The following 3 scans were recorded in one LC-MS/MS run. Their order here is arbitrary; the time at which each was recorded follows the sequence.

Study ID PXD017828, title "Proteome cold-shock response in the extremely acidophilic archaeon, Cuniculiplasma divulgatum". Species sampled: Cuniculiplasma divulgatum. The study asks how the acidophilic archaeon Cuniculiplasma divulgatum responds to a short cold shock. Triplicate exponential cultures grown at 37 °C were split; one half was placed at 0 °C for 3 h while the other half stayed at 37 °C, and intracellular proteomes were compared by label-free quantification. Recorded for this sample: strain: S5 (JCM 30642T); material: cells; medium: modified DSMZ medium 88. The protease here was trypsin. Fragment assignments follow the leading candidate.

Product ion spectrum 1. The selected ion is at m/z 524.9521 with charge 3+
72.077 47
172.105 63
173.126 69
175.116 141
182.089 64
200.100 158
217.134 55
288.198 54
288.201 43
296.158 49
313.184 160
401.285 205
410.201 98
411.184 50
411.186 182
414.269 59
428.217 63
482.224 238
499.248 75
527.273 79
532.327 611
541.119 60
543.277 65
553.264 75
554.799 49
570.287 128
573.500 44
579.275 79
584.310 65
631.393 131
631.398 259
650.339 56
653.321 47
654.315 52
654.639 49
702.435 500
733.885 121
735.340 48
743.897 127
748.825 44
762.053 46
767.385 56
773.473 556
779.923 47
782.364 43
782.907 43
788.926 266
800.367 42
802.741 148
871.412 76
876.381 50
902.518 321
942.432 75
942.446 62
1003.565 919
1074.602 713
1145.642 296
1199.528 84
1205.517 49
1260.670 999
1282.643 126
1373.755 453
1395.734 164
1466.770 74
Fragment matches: [(172.105, "a2"), (175.116, "y1"), (200.100, "b2"), (288.201, "y2"), (296.158, "b3-NH3"), (313.184, "b3"), (401.285, "y3"), (410.201, "b4-H2O"), (411.186, "b4-NH3"), (428.217, "b4"), (482.224, "b5-NH3"), (499.248, "b5"), (532.327, "y4"), (553.264, "b6-NH3"), (570.287, "b6"), (631.398, "y5"), (653.321, "b7-H2O"), (654.315, "b7-NH3"), (702.435, "y6"), (773.473, "y7"), (782.364, "b8-H2O"), (800.367, "b8"), (871.412, "b9"), (902.518, "y8"), (942.446, "b10"), (1003.565, "y9"), (1074.602, "y10"), (1145.642, "y11"), (1260.670, "y12"), (1373.755, "y13")]
Suggested sequence: QAIDAATEAAVMILR, probability 99%
Retention time: 70.4 min

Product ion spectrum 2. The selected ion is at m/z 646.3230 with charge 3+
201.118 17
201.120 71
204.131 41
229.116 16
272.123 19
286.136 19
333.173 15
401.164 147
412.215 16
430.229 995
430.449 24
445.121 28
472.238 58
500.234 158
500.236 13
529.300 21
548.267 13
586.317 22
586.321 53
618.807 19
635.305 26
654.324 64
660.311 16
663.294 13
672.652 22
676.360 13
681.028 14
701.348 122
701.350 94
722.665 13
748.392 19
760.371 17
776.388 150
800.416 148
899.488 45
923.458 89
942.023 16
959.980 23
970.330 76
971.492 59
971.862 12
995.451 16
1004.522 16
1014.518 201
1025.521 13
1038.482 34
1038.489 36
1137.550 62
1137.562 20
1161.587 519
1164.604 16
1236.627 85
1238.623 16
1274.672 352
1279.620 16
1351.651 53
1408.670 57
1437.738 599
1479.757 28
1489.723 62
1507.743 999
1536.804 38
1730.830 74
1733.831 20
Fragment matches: [(201.120, "a2"), (204.131, "y2"), (229.116, "b2"), (272.123, "internal GDV"), (286.136, "b3"), (333.173, "y3"), (401.164, "b4"), (412.215, "y4-H2O"), (430.229, "y4"), (472.238, "a5"), (500.236, "b5"), (529.300, "y5"), (586.321, "y6"), (635.305, "a6"), (663.294, "b6"), (701.348, "y7"), (748.392, "a7"), (776.388, "b7"), (800.416, "y8"), (899.488, "y9"), (923.458, "b8"), (1014.518, "y10"), (1038.482, "b9"), (1137.550, "b10"), (1161.587, "y11"), (1236.627, "b11"), (1274.672, "y12"), (1351.651, "b12"), (1408.670, "b13"), (1437.738, "y13"), (1489.723, "b14-H2O"), (1507.743, "b14"), (1536.804, "y14"), (1733.831, "b16")]
Suggested sequence: DLGDVYLFDVVDGVPEGK, probability 99%
Retention time: 77.1 min

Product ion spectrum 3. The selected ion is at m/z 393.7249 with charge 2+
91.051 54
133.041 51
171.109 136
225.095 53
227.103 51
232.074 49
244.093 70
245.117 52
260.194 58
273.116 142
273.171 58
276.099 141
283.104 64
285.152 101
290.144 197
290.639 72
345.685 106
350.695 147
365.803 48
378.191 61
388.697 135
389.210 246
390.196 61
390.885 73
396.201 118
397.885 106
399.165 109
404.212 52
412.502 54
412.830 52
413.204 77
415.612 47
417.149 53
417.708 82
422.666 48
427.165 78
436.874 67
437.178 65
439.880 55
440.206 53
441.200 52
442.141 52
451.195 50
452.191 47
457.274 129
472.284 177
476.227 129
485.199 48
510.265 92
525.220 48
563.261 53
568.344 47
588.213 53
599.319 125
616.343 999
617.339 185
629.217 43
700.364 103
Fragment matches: [(273.116, "y2-NH3"), (285.152, "b3"), (290.144, "y2"), (389.210, "y3"), (599.319, "y5-NH3"), (616.343, "y5")]
Suggested sequence: AVNIVDR, probability 90%
Retention time: 36.9 min